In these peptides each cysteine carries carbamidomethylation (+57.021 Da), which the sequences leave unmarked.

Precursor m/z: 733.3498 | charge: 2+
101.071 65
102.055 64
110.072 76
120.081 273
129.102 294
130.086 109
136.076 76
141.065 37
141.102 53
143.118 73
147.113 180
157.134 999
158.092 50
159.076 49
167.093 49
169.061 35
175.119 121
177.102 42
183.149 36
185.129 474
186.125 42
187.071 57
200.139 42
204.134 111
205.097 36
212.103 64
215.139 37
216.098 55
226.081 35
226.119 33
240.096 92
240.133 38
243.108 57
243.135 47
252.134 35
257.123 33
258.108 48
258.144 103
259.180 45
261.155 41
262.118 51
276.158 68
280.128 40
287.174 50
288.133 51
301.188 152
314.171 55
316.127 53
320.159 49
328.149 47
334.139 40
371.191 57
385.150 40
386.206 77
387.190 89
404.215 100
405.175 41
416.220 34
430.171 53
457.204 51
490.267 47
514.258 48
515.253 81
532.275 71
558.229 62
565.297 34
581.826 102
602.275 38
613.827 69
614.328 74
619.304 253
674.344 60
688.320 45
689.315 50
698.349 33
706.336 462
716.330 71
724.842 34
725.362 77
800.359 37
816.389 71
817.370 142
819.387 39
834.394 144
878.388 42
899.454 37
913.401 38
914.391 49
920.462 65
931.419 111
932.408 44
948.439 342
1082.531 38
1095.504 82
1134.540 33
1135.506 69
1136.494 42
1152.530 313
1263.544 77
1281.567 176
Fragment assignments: imm Q at 101.071, imm E at 102.055, imm F at 120.081, y1-H2O at 129.102, y1-NH3 at 130.086, y1 at 147.113, a2 at 157.134, EG-CO internal at 159.076, EG-H2O internal at 169.061, GF-CO internal at 177.102, b2 at 185.129, EG internal at 187.071, GF internal at 205.097, IE-CO internal at 215.139, QS internal at 216.098, QE-H2O internal at 240.096, NQ internal at 243.108, IE internal at 243.135, QQ internal at 257.123, QE internal at 258.108, y2-H2O at 258.144, FN internal at 262.118, y2 at 276.158, b3 at 314.171, EGF-H2O internal at 316.127, EGF internal at 334.139, b4 at 371.191, y3-H2O at 386.206, y3-NH3 at 387.190, y3 at 404.215, y4-H2O at 514.258, y4 at 532.275, y5-NH3 at 602.275, y5 at 619.304, y6-H2O at 688.320, y6-NH3 at 689.315, y6 at 706.336, prec-NH3(2+) at 724.842, y7-H2O at 816.389, y7-NH3 at 817.370, y7 at 834.394, y8-NH3 at 931.419, y8 at 948.439, y9 at 1095.504, y10-NH3 at 1135.506, y10 at 1152.530, y11 at 1281.567
Leading candidate: AIEGFNQSSQQEK, probability 99%
PTMs: none; Formula: C61H96N18O24; Matched intensity: 68%; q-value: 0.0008; Protein match: UDP-N-acetylglucosamine pyrophosphorylase 1 (UHMK1, A0A5F5PQT5)

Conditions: Sample organism: Equus caballus. Conditions of this sample: material: embryo (conceptus). The peptides come from proteins digested with trypsin. Run on Q Exactive HF, fragmented with HCD.